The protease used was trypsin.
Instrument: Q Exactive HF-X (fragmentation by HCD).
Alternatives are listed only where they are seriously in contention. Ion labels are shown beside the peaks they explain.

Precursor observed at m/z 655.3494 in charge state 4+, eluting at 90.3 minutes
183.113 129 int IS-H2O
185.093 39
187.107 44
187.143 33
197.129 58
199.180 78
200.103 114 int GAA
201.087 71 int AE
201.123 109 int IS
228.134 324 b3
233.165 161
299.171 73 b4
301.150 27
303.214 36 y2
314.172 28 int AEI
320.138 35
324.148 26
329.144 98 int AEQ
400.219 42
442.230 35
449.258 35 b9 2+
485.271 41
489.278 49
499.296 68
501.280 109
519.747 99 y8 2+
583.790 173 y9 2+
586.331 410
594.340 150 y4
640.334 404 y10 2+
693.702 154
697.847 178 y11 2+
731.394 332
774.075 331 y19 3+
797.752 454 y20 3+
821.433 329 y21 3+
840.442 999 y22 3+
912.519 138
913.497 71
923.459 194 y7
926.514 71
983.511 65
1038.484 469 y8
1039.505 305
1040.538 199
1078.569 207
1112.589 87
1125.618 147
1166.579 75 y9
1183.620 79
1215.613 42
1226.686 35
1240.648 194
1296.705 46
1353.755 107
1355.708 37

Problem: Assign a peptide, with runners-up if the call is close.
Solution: VGAAEIISRIVDDLKDEAEQYRK
Conf.: 99%
Close rivals: -

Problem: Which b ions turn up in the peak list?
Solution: b3, b4 and b9.

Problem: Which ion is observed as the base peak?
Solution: That's y22 3+ at m/z 840.442, in other words the last 22 residues (GAAEIISRIVDDLKDEAEQYRK), charge 3+.

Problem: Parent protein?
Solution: Splicing factor 3B subunit 1 (Sf3b1, Q99NB9), residues 844 to 866.

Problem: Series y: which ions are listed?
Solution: y2, y4, y7, y8, y9, y10, y11, y19, y20, y21 and y22.